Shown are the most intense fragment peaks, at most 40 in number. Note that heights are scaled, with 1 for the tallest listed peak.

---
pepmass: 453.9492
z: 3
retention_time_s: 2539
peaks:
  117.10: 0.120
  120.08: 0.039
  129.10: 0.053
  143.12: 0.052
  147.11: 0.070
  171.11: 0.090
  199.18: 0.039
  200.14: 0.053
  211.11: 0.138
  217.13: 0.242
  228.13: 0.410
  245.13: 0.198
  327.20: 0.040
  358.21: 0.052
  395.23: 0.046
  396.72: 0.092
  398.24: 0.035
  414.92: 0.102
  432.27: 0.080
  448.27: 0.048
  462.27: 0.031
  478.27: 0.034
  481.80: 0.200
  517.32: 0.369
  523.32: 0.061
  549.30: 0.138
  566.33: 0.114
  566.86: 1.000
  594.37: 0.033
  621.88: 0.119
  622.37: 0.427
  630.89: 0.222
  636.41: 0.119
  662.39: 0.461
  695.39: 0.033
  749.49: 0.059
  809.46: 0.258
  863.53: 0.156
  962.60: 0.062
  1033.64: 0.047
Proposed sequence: VQVAVNILKTFK, high
Chemical formula: C64H110N16O16
Monoisotopic mass: 1358.8286 Da
Precursor mass error: -2.1 ppm
Precursor neutral mass: 1358.826 Da
Peaks accounted for: imm F (120.08) | y1-H2O (129.10) | int. VA-CO (143.12) | y1 (147.11) | int. VA (171.11) | a2 (200.14) | b2-NH3 (211.11) | b2 (228.13) | b3 (327.20) | y3 (395.23) | b4 (398.24) | y7++ (432.27) | parent-NH3+++ (448.27) | y8++ (481.80) | y9++ (517.32) | y4 (523.32) | y10++ (566.86) | y11-H2O++ (621.88) | y11-NH3++ (622.37) | y11++ (630.89) | y5 (636.41) | y6 (749.49) | y7 (863.53) | y8 (962.60) | y9 (1033.64)

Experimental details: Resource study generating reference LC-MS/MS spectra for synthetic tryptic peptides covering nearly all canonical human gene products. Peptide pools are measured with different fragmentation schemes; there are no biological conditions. Sample conditions: run type: standard. The fragments were produced by HCD. These are synthetic peptides, not a digest.